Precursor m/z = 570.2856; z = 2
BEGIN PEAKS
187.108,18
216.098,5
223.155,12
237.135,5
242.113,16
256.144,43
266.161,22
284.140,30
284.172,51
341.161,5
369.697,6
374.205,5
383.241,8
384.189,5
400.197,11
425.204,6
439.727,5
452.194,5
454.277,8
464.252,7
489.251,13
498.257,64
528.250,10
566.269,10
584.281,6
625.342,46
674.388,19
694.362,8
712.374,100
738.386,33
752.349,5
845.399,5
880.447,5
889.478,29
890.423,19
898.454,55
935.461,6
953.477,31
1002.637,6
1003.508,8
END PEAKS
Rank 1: SGPWSGNAVHK
Confidence: 99%
Next best: none in contention
Mods: none
Calculated monoisotopic mass: 1138.5520 Da
Intensity explained: 64%
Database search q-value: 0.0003
Protein's organism: Chlorobaculum tepidum
Neutral mass: 1138.557 Da
Peptide ends: one end was not made by the enzyme
Peak labels: {"237.135": "int(VH)", "242.113": "b3", "256.144": "int(PW-CO)", "266.161": "y2-H2O", "284.140": "int(PW)", "284.172": "y2", "341.161": "int(GPW)", "383.241": "y3", "454.277": "y4", "489.251": "y9-H2O++", "498.257": "y9++", "625.342": "y6", "694.362": "y7-H2O", "712.374": "y7", "880.447": "y8-H2O", "898.454": "y8"}

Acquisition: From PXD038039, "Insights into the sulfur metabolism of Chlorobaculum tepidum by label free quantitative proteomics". Biological source: Chlorobaculum tepidum TLS. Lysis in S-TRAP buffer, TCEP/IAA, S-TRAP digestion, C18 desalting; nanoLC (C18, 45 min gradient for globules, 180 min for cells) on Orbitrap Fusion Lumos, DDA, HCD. The sample: material: whole cell lysate; time: 40 hours post incubation. enzyme=trypsin. MS2 fragmentation method: HCD.